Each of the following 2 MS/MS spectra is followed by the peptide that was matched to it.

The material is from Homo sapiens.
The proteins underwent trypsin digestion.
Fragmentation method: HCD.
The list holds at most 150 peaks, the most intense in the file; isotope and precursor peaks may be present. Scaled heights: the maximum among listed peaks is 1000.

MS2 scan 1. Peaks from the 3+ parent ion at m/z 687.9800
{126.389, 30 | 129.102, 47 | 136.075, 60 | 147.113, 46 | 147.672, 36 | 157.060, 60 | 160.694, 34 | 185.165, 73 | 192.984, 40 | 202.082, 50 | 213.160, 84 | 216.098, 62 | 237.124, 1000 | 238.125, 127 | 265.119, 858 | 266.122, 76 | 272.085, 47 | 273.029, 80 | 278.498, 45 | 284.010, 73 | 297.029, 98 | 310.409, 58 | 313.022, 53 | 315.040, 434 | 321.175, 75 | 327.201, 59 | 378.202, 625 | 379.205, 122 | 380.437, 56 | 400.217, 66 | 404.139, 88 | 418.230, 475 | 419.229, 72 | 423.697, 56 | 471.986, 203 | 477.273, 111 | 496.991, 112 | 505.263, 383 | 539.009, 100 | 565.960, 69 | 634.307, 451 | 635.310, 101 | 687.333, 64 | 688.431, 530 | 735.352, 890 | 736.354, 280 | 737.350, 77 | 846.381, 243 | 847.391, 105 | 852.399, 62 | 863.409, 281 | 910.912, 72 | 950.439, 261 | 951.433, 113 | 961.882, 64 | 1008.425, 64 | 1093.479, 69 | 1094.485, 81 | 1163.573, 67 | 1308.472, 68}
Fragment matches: 147.113 = y1 +K | 321.175 = y3 +SS | 418.230 = y4 +P | 505.263 = y5 +S | 634.307 = y6 +E | 735.352 = y7 +T | 863.409 = y8 +Q | 950.439 = y9 +S | 1094.485 = y11 +GS | 265.119 = b2 +TY | 378.202 = b3 +L | 477.273 = b4 +V | 129.102 = y1-H2O | 400.217 = y4-H2O | 846.381 = y8-NH3 | 423.697 = y8-NH3(2+) | 1093.479 = b11-H2O | 237.124 = a2 | 185.165 = LV-CO internal | 202.082 = NS internal | 213.160 = LV internal | 216.098 = SQ internal | 327.201 = LVN internal | 404.139 = NSSD internal | 136.075 = Imm-Y | 238.125 = a2 iso1 | 266.122 = b2 iso1 | 379.205 = b3 iso1 | 419.229 = y4 iso1 | 635.310 = y6 iso1 | 736.354 = y7 iso1 | 847.391 = y8-NH3 iso1
Sequences that fit:
- TYLVNSSDSGSSQTESPSSK picked at isotope +1, probability 85%
- none of these, probability 15%

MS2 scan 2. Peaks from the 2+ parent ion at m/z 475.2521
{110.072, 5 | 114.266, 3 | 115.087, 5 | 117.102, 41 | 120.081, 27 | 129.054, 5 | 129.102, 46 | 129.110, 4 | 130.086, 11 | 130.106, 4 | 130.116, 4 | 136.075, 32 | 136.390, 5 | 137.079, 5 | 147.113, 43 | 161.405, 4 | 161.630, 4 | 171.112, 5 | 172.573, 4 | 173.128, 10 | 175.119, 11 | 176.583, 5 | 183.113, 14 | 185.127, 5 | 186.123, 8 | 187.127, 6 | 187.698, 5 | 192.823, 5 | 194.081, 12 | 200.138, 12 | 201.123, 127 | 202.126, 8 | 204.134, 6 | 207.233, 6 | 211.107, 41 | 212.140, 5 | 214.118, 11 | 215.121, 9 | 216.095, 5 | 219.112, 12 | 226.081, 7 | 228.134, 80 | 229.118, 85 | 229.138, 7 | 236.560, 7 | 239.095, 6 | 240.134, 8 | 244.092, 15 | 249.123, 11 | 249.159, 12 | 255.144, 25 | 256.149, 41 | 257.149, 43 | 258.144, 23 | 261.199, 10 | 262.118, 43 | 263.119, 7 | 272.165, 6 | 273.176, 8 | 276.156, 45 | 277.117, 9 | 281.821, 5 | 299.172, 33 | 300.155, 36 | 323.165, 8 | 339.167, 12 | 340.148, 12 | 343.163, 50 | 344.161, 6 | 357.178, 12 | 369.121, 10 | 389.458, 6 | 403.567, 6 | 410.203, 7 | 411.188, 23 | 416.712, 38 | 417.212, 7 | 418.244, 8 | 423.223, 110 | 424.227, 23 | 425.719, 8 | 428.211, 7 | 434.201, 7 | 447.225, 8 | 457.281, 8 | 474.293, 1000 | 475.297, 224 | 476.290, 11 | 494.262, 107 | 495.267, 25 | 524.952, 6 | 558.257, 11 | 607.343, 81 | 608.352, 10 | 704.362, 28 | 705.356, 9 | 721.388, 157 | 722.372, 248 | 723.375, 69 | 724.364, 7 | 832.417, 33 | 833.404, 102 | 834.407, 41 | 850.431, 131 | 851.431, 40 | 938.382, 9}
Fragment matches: 147.113 = y1 +K | 276.156 = y2 +E | 423.223 = y3 +F | 494.262 = y4 +A | 607.343 = y5 +L | 722.372 = y6 +N(deam) | 850.431 = y7 +Q | 425.719 = y7(2+) | 228.134 = b2 +VQ | 343.163 = b3 +N(deam) | 129.102 = y1-H2O | 130.086 = y1-NH3 | 258.144 = y2-H2O | 704.362 = y6-H2O | 832.417 = y7-H2O | 833.404 = y7-NH3 | 416.712 = y7-H2O(2+) | 211.107 = b2-NH3 | 200.138 = a2 | 185.127 = LA internal | 201.123 = N(deam)L-CO internal | 219.112 = AF internal | 229.118 = N(deam)L internal | 244.092 = QN(deam) internal | 249.123 = FE-CO internal | 277.117 = FE internal | 300.155 = N(deam)LA internal | 357.178 = QN(deam)L internal | 428.211 = QN(deam)LA internal | 447.225 = N(deam)LAF internal | 120.081 = Imm-F | 130.106 = y1-H2O iso1 | 202.126 = N(deam)L-CO internal iso1 | 229.138 = b2 iso1 | 417.212 = y7-H2O(2+) iso1 | 424.227 = y3 iso1 | 495.267 = y4 iso1 | 723.375 = y6 iso1 | 834.407 = y7-NH3 iso1 | 851.431 = y7 iso1
Sequences that fit:
- VQN(deam)LAFEK, probability 98%